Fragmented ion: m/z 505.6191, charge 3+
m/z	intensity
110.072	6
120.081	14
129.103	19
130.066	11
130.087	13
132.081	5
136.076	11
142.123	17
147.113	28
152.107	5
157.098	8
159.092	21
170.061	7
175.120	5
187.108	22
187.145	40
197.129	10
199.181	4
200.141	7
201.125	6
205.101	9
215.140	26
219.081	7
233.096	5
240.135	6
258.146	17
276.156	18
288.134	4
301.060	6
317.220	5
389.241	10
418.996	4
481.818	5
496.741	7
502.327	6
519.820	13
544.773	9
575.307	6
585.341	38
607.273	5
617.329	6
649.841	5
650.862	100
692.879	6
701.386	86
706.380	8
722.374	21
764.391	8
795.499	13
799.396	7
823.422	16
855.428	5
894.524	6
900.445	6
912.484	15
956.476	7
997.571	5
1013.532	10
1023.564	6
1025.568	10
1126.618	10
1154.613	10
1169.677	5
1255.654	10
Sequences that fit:
- ITMMSRPPVLLEK 99%
Modifications: none
Molecular formula: C67H119N17O18S2
Explained intensity: 59%
Protein: Protein wntless homolog (WLS, Q5T9L3)
Residues: 256-268
Protein's organism: Homo sapiens
Residues the ladder does not order: S5-R6, P7-V9
Fragment matches: y1-18 at 129.10, y1-17 at 130.09, y1 at 147.11, a2 at 187.15, b2-18 at 197.13, internal-TM-28 at 205.10, b2 at 215.14, internal-MS at 219.08, internal-TM at 233.10, y2-18 at 258.15, y2 at 276.16, y3 at 389.24, y4 at 502.33, y9^2 at 519.82, y10^2 at 585.34, y11^2 at 650.86, y12-17^2 at 692.88, y12^2 at 701.39, y7 at 795.50, b7-18 at 799.40, b9 at 1013.53, b10 at 1126.62, y10 at 1169.68

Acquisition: The analysed material came from Homo sapiens. Digestion of the proteins employed trypsin. Which fragmentation method? HCD.